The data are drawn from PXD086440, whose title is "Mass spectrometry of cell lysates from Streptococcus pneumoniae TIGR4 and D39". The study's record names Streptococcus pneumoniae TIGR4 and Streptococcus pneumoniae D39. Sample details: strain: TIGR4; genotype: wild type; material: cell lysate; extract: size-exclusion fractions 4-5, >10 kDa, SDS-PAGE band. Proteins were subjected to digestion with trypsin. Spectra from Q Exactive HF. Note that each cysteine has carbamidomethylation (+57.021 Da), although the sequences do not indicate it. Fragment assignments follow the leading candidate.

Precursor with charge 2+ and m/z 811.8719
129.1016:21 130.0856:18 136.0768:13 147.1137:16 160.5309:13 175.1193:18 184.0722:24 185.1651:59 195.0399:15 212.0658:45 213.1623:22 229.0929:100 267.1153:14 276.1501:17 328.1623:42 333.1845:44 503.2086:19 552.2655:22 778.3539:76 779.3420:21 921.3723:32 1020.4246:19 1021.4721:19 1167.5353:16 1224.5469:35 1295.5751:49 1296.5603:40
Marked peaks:
175.1193  y1
333.1845  y3
921.3723  y8
1167.5353  y10
1224.5469  y11
1295.5751  y12
229.0929  b2
328.1623  b3
212.0658  b2-NH3
Sequence: NNVAGFVNNMNDGTR (confidence 99%)
Modified residues: none
Elemental formula: C65H103N23O24S
Precursor error: +1.6 ppm
Intensity explained: 46%
Backbone bonds with an ion: 7 of 14
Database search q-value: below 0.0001
Protein: Zinc metalloprotease ZmpB (zmpB, Q9L7Q2)
Position in protein: 870-884
Species: Streptococcus pneumoniae
Precursor neutral mass: 1621.729 Da
Order not fixed by the main ion series: F6-V7, N8-D12, G13-T14